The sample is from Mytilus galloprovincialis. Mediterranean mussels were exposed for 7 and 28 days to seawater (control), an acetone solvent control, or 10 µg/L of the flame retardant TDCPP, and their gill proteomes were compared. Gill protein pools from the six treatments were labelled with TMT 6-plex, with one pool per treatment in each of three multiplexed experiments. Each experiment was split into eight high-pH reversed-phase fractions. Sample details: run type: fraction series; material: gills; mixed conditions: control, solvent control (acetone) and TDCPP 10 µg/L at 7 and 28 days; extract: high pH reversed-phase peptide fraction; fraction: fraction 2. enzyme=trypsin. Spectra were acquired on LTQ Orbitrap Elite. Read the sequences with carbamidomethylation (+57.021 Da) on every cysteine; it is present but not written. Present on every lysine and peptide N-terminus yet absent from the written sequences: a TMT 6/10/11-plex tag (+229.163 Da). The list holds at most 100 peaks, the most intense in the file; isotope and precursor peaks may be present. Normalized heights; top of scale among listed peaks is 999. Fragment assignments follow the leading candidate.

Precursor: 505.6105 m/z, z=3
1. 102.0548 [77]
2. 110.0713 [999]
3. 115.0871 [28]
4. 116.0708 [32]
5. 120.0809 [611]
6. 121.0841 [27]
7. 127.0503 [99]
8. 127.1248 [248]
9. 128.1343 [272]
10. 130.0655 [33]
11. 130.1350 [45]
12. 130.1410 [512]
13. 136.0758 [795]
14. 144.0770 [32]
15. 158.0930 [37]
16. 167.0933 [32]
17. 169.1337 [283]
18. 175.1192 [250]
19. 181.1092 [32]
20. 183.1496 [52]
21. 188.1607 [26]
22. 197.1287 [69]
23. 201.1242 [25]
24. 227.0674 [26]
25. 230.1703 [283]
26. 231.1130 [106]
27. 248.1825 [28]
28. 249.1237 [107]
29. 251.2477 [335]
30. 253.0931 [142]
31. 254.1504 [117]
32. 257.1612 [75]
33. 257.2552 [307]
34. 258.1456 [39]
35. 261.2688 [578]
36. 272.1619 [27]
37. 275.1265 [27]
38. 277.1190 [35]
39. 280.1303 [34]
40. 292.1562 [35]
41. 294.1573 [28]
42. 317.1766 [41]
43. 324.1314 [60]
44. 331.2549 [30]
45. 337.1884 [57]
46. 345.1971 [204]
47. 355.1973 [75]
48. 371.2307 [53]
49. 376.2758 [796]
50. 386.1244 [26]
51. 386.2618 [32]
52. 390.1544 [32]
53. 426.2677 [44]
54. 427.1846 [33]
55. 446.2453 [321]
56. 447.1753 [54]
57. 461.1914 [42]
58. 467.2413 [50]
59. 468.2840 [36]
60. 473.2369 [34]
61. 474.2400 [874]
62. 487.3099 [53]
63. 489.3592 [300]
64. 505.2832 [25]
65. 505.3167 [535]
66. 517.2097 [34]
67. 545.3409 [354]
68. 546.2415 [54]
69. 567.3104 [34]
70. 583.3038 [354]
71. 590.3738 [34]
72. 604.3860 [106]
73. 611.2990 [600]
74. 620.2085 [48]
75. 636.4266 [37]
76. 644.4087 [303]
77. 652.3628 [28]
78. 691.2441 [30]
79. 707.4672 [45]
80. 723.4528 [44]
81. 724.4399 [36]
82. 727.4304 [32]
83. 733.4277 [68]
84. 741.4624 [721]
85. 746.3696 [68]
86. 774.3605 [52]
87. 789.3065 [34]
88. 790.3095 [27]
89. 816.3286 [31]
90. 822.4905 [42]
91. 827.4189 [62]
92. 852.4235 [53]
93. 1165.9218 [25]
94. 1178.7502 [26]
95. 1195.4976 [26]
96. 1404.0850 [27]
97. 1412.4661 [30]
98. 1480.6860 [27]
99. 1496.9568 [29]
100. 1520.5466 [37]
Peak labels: 175.1192 -> y1 +R, 545.3409 -> y5, 644.4087 -> y6 +V, 741.4624 -> y7 +P, 371.2307 -> y7 2+, 345.1971 -> b1 +D, 474.2400 -> b2 +E, 611.2990 -> b3 +H, 774.3605 -> b4 +Y, 158.0930 -> y1-NH3, 257.1612 -> y2-NH3, 723.4528 -> y7-H2O, 724.4399 -> y7-NH3, 446.2453 -> a2, 583.3038 -> a3, 746.3696 -> a4, 169.1337 -> int. PV-CO, 197.1287 -> int. PV, 254.1504 -> int. PVG, 258.1456 -> int. VGT, 272.1619 -> int. GTI, 355.1973 -> int. PVGT, 468.2840 -> int. PVGTI, 102.0548 -> imm(E), 110.0713 -> imm(H), 136.0758 -> imm(Y), 230.1703 -> whole tag, 127.1248 -> tag reporter, 128.1343 -> tag reporter, 130.1350 -> tag reporter, 130.1410 -> tag reporter
Peptide call: DEHYPVGTIVR
Match confidence: secure, 99%
Mods: only the fixed ones
Elemental formula: C65[13C]4H108N17[15N]O20
Calculated monoisotopic mass: 1513.8092 Da
Precursor mass error: +0.3 ppm
Explained intensity: 57%
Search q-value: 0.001
Taxon: Mytilus galloprovincialis
Measured neutral mass: 1513.810 Da
Order not shown by the fragments: G7-V10